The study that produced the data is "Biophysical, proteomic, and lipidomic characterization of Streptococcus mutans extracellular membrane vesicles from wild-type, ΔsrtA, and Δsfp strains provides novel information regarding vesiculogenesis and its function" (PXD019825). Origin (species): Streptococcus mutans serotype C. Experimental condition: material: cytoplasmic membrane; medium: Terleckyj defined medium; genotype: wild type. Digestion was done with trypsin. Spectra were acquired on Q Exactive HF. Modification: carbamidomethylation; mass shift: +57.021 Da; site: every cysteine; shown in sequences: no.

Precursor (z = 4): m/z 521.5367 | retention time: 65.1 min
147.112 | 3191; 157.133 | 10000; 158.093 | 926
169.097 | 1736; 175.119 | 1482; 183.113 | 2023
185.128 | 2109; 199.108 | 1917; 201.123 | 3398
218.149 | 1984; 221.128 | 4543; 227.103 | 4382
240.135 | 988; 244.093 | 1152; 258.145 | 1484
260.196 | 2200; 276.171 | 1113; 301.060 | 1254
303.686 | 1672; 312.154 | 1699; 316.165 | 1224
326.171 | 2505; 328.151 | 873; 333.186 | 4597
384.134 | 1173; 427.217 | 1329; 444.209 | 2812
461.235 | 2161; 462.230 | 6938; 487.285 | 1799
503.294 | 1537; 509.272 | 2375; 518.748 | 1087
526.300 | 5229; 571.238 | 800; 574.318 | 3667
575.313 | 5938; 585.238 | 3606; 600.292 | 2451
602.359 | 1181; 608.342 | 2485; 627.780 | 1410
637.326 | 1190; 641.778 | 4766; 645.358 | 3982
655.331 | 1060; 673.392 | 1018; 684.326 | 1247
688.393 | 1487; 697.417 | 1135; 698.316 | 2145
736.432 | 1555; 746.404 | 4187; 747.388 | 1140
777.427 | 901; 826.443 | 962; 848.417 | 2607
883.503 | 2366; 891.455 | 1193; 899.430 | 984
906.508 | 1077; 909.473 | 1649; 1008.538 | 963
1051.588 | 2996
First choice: AITFKENLDPAFKVYAQK (90%)
PTMs: none | Elemental formula: C98H151N23O27 | Calculated mass: 2082.1150 Da | Cleavages seen: 7 of 17 | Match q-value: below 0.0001 | Protein: Serine hydroxymethyltransferase (glyA, Q8DU67) | Residues: 272-289 | Organism: Streptococcus mutans | Measured neutral mass: 2082.118 Da | Residues whose order the peaks leave open: A1-I2, T3-D9, P10-A11, Y15-Q17
What each peak is: a2+ 157.133 | y9++ 526.300 | y1+ 147.112 | y9+ 1051.588 | LDP internal 326.171 | y5+ 608.342 | y4+ 509.272 | y7+ 883.503 | b2+ 185.128 | y6+ 736.432 | y2-NH3+ 258.145 | PAF internal 316.165
Likely also present: DMHKFEDHELIILETGR, 4+, precursor 521.51. Ions: y1+ 175.119 | y3+ 333.186 | b3+ 384.134 | y4+ 462.230 | y5+ 575.313